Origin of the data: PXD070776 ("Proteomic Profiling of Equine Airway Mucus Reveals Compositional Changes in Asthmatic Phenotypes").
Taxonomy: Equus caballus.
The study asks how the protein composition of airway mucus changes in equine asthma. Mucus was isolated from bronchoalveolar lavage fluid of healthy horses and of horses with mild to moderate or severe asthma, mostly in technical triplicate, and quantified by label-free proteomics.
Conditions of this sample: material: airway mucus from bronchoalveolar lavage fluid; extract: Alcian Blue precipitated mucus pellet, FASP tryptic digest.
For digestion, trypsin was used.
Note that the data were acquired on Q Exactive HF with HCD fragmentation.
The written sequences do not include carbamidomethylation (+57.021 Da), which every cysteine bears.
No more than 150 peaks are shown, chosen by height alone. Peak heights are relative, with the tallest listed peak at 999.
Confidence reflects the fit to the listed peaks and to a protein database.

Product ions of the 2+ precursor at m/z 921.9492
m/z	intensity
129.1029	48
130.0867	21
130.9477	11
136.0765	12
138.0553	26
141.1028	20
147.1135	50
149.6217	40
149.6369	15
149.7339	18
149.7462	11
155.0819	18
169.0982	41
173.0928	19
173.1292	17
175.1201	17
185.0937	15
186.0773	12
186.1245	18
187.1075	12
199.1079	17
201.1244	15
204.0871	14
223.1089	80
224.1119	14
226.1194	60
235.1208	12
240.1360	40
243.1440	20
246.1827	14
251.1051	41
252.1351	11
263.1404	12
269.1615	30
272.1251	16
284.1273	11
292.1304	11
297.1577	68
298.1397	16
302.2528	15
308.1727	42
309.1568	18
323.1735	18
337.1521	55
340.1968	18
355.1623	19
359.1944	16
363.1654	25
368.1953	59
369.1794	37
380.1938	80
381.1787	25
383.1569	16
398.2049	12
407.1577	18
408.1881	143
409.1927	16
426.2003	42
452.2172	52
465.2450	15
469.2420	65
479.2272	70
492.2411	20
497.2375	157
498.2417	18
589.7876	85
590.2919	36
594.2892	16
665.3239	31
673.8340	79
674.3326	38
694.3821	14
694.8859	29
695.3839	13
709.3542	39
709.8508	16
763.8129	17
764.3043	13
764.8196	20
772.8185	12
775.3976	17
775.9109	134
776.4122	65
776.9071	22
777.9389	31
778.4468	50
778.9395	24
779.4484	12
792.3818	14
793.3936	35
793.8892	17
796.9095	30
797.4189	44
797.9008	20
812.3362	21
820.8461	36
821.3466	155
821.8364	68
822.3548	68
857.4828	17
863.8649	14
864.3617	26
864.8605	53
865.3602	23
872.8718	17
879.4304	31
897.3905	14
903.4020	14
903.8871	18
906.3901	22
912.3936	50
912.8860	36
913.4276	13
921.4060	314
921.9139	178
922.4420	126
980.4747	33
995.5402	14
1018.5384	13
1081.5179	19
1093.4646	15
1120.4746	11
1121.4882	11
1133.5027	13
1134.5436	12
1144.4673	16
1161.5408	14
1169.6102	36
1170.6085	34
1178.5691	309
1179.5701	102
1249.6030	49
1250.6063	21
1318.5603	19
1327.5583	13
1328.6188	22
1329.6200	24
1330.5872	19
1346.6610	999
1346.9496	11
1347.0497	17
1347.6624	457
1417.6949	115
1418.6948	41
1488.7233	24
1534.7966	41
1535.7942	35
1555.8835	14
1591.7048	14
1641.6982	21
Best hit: EAGPAAPAPTTSSNVTSER, very high, 99%
Elemental formula: C75H123N23O31
Calculated monoisotopic mass: 1841.8755 Da
Precursor mass error: +4.5 ppm
Matched intensity: 52%
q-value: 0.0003
Protein's organism: Equus caballus
Neutral mass: 1841.884 Da
Ion assignments: 141.1028 is int. PA-CO, 155.0819 is int. GP, 169.0982 is int. PA, 173.0928 is a2, 173.1292 is int. VT-CO, 175.1201 is y1, 199.1079 is int. PT, 201.1244 is int. VT, 226.1194 is int. AGP, 240.1360 is int. PAA, 297.1577 is int. AGPA, 337.1521 is b4-H2O, 355.1623 is b4, 398.2049 is a5, 408.1881 is b5-H2O, 409.1927 is b5-H2O 13C, 426.2003 is b5, 469.2420 is a6, 479.2272 is b6-H2O, 492.2411 is y4, 497.2375 is b6, 498.2417 is b6 13C, 589.7876 is y11++, 590.2919 is y11++ 13C, 594.2892 is b7, 665.3239 is b8, 673.8340 is y13++, 674.3326 is y13++ 13C, 709.3542 is y14++, 709.8508 is y14++ 13C, 792.3818 is y7, 793.3936 is y16++, 793.8892 is y16++ 13C, 879.4304 is y8, 913.4276 is precursor-NH3++, 980.4747 is y9, 1081.5179 is y10, 1161.5408 is y11-NH3, 1178.5691 is y11, 1179.5701 is y11 13C, 1249.6030 is y12, 1250.6063 is y12 13C, 1329.6200 is y13-NH3, 1346.6610 is y13, 1347.6624 is y13 13C, 1417.6949 is y14, 1418.6948 is y14 13C, 1488.7233 is y15